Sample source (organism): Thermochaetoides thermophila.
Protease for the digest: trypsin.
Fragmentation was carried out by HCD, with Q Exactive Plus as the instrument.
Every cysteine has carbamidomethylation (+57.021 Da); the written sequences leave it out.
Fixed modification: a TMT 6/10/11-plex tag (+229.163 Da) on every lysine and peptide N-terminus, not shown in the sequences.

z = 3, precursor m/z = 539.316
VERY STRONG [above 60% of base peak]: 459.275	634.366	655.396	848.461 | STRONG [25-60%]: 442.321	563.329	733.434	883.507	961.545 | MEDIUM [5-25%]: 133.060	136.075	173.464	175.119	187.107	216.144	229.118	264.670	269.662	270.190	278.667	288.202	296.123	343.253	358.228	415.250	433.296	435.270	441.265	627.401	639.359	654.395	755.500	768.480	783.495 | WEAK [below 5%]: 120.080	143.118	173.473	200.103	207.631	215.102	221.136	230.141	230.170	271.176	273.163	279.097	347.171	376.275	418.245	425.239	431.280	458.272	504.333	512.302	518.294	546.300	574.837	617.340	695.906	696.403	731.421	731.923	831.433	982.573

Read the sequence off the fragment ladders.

Precursor at m/z 539.316 and 3+, hence neutral mass 1614.926 Da.

y ladder, starting at 19.018 for water plus a proton, read from the C-terminus:
y1 175.119: +156.101 = R
y2 288.202: +113.083 = L/I
y3 435.270: +147.068 = F
y4 563.329: +128.059 = Q
y5 634.366: +71.037 = A
y6 733.434: +99.068 = V
y7 848.461: +115.027 = D
y8 961.545: +113.084 = L/I
From the final y ion to the whole peptide (MH+): 654.39 = an open gap

Series: b; read from: N-terminus; start: a proton (1.007):
b1 358.228: +357.221 = Q with the terminal +229.16
b2 459.275: +101.047 = T
b4 655.396: +196.121 = a gap (could be P + V, in either order)
b5 768.480: +113.084 = L/I
b6 883.507: +115.027 = D
b7 982.573: +99.066 = V

Together the steps give QT[gap 196.121]LDVAQFLR, with each open stretch written as its mass. Each L may be isoleucine.

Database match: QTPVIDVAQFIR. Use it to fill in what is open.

PV weighs 196.121, for the gap of 196.121.
Whole peptide: calculated 1614.930 Da, measured 1614.926.

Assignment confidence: confident
Fragment assignments:
m/z 120.080: Imm-F
m/z 175.119: y1
m/z 187.107: int. DV-CO
m/z 200.103: int. AQ
m/z 215.102: int. DV
m/z 229.118: int. ID
m/z 230.170: whole tag
m/z 270.190: y2-H2O
m/z 271.176: y2-NH3
m/z 288.202: y2
m/z 347.171: int. AQF
m/z 358.228: b1
m/z 418.245: y3-NH3
m/z 425.239: int. PVID
m/z 431.280: a2
m/z 435.270: y3
m/z 441.265: b2-H2O
m/z 459.275: b2
m/z 546.300: y4-NH3
m/z 563.329: y4
m/z 617.340: y5-NH3
m/z 627.401: a4
m/z 634.366: y5
m/z 655.396: b4
m/z 733.434: y6
m/z 768.480: b5
m/z 831.433: y7-NH3
m/z 848.461: y7
m/z 883.507: b6
m/z 961.545: y8
m/z 982.573: b7